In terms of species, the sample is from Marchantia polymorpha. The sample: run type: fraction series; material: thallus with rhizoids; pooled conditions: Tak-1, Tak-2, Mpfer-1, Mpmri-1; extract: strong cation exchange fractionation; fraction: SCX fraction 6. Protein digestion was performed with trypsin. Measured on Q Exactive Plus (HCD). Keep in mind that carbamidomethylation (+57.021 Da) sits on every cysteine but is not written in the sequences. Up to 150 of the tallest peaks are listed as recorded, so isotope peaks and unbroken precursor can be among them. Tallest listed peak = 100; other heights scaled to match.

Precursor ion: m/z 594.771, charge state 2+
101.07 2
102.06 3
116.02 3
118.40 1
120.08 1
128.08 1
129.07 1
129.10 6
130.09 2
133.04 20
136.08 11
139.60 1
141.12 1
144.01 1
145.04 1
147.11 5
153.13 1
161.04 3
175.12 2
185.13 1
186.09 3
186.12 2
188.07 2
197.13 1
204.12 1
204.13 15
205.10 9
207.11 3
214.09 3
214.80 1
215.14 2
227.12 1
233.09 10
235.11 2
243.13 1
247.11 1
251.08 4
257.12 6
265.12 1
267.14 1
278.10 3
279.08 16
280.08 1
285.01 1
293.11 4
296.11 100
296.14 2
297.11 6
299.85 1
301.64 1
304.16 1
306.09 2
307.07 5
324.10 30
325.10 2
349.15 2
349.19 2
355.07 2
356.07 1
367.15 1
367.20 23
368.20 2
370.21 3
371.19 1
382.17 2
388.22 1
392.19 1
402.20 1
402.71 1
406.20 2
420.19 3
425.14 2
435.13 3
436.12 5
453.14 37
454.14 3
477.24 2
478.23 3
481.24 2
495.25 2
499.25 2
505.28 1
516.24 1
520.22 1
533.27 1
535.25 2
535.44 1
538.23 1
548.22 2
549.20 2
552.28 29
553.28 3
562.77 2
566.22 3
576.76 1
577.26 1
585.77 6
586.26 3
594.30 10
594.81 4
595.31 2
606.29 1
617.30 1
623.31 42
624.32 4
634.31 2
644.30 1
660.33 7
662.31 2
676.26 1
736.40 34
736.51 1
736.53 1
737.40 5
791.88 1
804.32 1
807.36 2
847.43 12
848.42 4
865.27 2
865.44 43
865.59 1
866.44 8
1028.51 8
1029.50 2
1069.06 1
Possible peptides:
* CYELAGQYGK - 99%
Modified residues: only the fixed ones | Elemental formula: C52H77N13O17S | Theoretical neutral mass: 1187.5281 Da | Measured neutral mass: 1187.527 Da
Annotation:
m/z 296.11: a2
m/z 865.44: y8
m/z 623.31: y6
m/z 453.14: b3
m/z 736.40: y7
m/z 324.10: b2
m/z 552.28: y5
m/z 367.20: y3
m/z 133.04: a1
m/z 204.13: y2
m/z 847.43: y8-18
m/z 136.08: imm Y
m/z 1028.51: y9
m/z 866.44: y8 13C
m/z 129.10: y1-18
m/z 297.11: a2 13C
m/z 585.77: p-18^2+
m/z 257.12: AGQ internal
m/z 737.40: y7 13C
m/z 147.11: y1
m/z 293.11: YE internal
m/z 624.32: y6 13C
m/z 848.42: y8-18 13C
m/z 102.06: imm E
m/z 478.23: y4-17
m/z 186.09: GQ internal
m/z 370.21: LAGQ internal
m/z 553.28: y5 13C
m/z 435.13: b3-18
m/z 586.26: p-18^2+ 13C
m/z 420.19: AGQY internal
m/z 454.14: b3 13C
m/z 566.22: b4
m/z 406.20: YEL internal
m/z 495.25: y4
m/z 130.09: y1-17
m/z 325.10: b2 13C
m/z 186.12: y2-18
m/z 368.20: y3 13C
m/z 101.07: imm Q
m/z 548.22: b4-18
m/z 349.15: GQY internal
m/z 306.09: b2-18
m/z 349.19: y3-18
m/z 535.25: y5-17
m/z 1029.50: y9 13C
m/z 425.14: a3
m/z 215.14: EL-28 internal
m/z 804.32: b7-18
m/z 185.13: LA internal
m/z 265.12: YE-28 internal
m/z 243.13: EL internal
m/z 606.29: y6-17
m/z 129.07: AG internal
m/z 538.23: a4